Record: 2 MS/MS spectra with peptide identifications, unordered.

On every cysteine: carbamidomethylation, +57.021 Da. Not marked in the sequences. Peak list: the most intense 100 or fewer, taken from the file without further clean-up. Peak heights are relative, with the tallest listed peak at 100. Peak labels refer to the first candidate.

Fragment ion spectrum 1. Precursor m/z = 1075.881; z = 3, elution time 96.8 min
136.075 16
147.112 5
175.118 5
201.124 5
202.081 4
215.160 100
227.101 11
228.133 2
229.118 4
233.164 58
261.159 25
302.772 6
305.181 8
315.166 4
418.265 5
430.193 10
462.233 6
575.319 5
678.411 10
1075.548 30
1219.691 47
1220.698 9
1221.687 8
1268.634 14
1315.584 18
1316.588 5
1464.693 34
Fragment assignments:
147.112: y1 +K
305.181: y3 +AS
418.265: y4 +I
678.411: y6 +FI
1219.691: y11
261.159: b2 +FI
462.233: b4 +SN
575.319: b5 +I
201.124: y4-NH3²⁺
233.164: a2
202.081: internal SN
227.101: internal PE
228.133: internal NI
229.118: internal ID
315.166: internal ISN
430.193: internal SNID
1220.698: y11 13C
First choice: FISNIDPTDCAEKVADLDPETTLFIIASK via the M+2 peak
Probability correct: 0.90
Runners-up: none close
Order taken from the database: F1-I2, S3-N4, D6-D18, P19-L23, F24-I25, A27-S28

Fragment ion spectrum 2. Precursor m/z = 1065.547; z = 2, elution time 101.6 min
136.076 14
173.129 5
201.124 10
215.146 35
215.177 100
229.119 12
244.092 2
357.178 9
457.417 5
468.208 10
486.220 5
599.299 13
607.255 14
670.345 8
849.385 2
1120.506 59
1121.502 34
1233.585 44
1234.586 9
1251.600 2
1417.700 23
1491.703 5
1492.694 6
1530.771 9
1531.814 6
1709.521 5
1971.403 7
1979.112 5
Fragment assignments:
607.255: y5
849.385: y7 +EL
1120.506: y10 +GVD
1233.585: y11 +L
1417.700: y13 +AI
1530.771: y14 +I
486.220: b4
599.299: b5 +I
468.208: b4-H2O
173.129: internal LS-CO
201.124: internal LS
229.119: internal DI
244.092: internal QD
357.178: internal LQD
1121.502: y10 13C
1234.586: y11 13C
First choice: ELQDIIAILGVDELSEEDK via the M+1 peak
Probability correct: 0.90
Runners-up: none close
Order taken from the database: E1-D4, A7-I8, G10-D12, E13-L14, S15-K19

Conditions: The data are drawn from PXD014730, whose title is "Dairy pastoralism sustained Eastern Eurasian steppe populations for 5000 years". Ancient dental calculus from individuals at archaeological sites in the Eastern Eurasian steppe was analysed by shotgun proteomics to detect dietary milk proteins. The aim was to date the onset of ruminant and horse dairying across about 5000 years. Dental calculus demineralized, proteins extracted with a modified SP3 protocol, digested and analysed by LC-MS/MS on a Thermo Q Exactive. Conditions of this sample: organism: Homo sapiens (ancient); material: dental calculus; extract: demineralized, SP3 protein extraction. Digestion enzyme: trypsin. The instrument in this experiment was Q Exactive.